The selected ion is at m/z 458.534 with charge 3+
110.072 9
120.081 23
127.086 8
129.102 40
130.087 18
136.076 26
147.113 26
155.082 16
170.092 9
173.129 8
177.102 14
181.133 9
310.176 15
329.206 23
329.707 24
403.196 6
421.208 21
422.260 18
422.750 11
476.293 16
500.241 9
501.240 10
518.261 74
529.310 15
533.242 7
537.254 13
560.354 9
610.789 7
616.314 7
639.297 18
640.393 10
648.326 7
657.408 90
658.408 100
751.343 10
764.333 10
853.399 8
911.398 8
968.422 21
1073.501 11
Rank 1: NMETFCEESRK
Certainty: 90%
Runners-up: none
Mods: none; Molecular formula: C55H88N16O21S2; Intensity explained: 17%; Source protein: Leucine--tRNA ligase, cytoplasmic (Lars1, Q8BMJ2); Protein positions: 551-561; Neutral mass: 1372.580 Da; Order not shown by the fragments: N1-E3, T4-F5, E7-R10
Fragment assignments:
* 147.113 = y1
* 648.326 = y5
* 751.343 = y6
* 500.241 = y8++
* 129.102 = y1-H2O
* 130.087 = y1-NH3
* 120.081 = Imm-F
Apparently also in the isolation window: KYEPPVPTRVGK, charge 3, m/z 457.60; its peaks: b3 421.208, b4 518.261, y5 560.354, y6 657.408

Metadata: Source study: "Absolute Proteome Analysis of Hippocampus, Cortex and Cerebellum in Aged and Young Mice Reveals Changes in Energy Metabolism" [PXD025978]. Taxonomy: Mus musculus. Sample conditions: strain: C57BL/10J; extract: SDS lysate, MED FASP LysC and trypsin digest. Protein cleavage by trypsin. The measurements used Q Exactive HF as the mass spectrometer and HCD for fragmentation.